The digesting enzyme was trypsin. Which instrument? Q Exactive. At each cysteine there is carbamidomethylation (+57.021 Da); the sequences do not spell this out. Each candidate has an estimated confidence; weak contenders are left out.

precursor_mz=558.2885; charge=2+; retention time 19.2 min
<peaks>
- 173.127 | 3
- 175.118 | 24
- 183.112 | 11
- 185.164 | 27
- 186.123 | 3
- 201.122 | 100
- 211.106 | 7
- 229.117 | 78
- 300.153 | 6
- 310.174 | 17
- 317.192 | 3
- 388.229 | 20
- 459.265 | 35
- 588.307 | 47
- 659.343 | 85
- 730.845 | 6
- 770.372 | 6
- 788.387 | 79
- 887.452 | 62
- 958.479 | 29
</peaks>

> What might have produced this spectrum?
EVVEAEAAAAR
Conf.: 0.99
Lower-ranked matches: none found

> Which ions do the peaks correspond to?
mz,ion
201.122,a2
659.343,y7
788.387,y8
229.117,b2
887.452,y9
588.307,y6
459.265,y5
175.118,y1
388.229,y4
310.174,b3-18
211.106,b2-18
770.372,y8-18
300.153,internal VEA
317.192,y3

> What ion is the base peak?
For m/z 201.122, the assignment is a2: the first 2 residues (EV), charge 1+, minus CO.